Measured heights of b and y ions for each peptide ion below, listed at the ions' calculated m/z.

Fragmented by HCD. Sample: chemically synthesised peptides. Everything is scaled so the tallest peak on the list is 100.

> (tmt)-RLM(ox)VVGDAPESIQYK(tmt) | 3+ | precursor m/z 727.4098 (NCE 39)
193.639	1 b1 2+
270.173	3 y2 2+
323.699	3 b3 2+
373.233	3 b4 2+
376.276	86 y1
386.271	6 b1
422.767	4 b5 2+
499.355	1 b2
508.792	79 b7 2+
539.339	100 y2
544.310	18 b8 2+
547.308	4 y7 2+
592.837	6 b9 2+
646.391	3 b3
657.358	19 b10 2+
667.398	72 y3
700.874	10 b11 2+
745.459	3 b4
780.482	19 y4
844.528	1 b5
867.514	22 y5
996.556	11 y6
1016.576	17 b7
1087.613	6 b8
1093.609	7 y7
1164.646	4 y8
1336.695	3 y10

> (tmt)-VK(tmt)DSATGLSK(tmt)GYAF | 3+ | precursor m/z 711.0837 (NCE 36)
166.086	6 y1
237.123	5 y2
329.239	8 b1
343.752	5 b2 2+
401.265	100 b3 2+
444.781	15 b4 2+
480.300	20 b5 2+
530.824	18 b6 2+
559.335	31 b7 2+
615.877	18 b8 2+
659.393	8 b9 2+
686.497	1 b2
801.523	5 b3
814.466	6 y5
838.021	2 b10 2+
866.532	2 b11 2+
888.555	2 b4
901.498	13 y6
902.006	5 y13 2+
948.064	2 b12 2+
959.593	3 b5
1014.582	3 y7
1060.640	2 b6
1071.604	7 y8
1117.662	3 b7
1172.651	4 y9
1230.746	2 b8
1243.688	2 y10
1317.778	2 b9
1330.720	9 y11
1445.747	1 y12

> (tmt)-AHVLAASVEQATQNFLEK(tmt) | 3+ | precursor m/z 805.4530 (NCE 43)
219.637	6 b2 2+
269.171	34 b3 2+
301.207	18 b1
325.713	62 b4 2+
361.232	96 b5 2+
376.276	72 y1
396.750	40 b6 2+
438.266	100 b2
440.260	28 y5 2+
489.800	1 b8 2+
505.318	61 y2
537.335	89 b3
554.322	15 b9 2+
554.814	5 y7 2+
618.402	50 y3
650.419	51 b4
653.869	4 b11 2+
721.456	43 b5
765.471	24 y4
792.493	28 b6
879.514	40 y5
978.593	5 b8
1007.572	6 y6
1107.636	12 b9
1108.620	11 y7
1179.657	2 y8
1235.695	4 b10
1307.716	2 y9

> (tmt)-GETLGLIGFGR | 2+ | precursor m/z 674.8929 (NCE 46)
175.119	33 y1
232.140	8 y2
287.192	14 b1
379.209	5 y3
416.234	26 b2
436.230	13 y4
517.282	38 b3
549.314	8 y5
630.366	22 b4
662.398	3 y6
687.387	100 b5
719.420	10 y7
800.472	33 b6
832.504	6 y8
913.556	3 b7
933.552	8 y9
970.577	3 b8
1062.594	1 y10

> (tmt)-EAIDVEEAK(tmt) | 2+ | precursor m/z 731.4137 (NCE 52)
359.213	100 b1
376.276	13 y1
430.250	44 b2
447.313	8 y2
543.334	8 b3
576.355	2 y3
658.361	35 b4
705.398	1 y4
757.429	3 b5
886.472	2 b6

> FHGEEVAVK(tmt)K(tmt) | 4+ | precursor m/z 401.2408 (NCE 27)
285.135	10 b2
300.624	2 b5 2+
342.156	2 b3
367.270	52 y2 2+
376.276	11 y1
416.805	63 y3 2+
452.323	100 y4 2+
471.199	5 b4
501.857	6 y5 2+
600.241	30 b5
699.310	14 b6
770.347	6 b7

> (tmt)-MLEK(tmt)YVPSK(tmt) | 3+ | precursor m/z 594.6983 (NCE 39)
280.684	3 y3 2+
361.211	21 b1
376.276	18 y1
463.308	9 y2
474.295	9 b2
480.801	19 b4 2+
560.361	100 y3
562.333	41 b5 2+
590.379	11 y6 2+
603.337	11 b3
611.867	28 b6 2+
654.900	3 y7 2+
659.429	13 y4
711.442	6 y8 2+
822.492	5 y5
960.595	2 b4
1123.659	3 b5
1222.727	2 b6

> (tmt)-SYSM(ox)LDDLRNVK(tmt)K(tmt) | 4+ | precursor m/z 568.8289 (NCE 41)
317.202	6 b1
367.270	4 y2 2+
376.276	14 y1
405.948	100 y6 3+
416.805	5 y3 2+
444.291	18 y7 3+
473.826	14 y4 2+
480.266	6 b2
482.633	1 y8 3+
520.328	3 y9 3+
567.298	9 b3
569.339	13 y10 3+
608.419	5 y6 2+
665.932	2 y7 2+
714.333	2 b4
723.446	2 y8 2+
779.988	1 y9 2+
949.016	3 b12 2+
1057.471	2 b7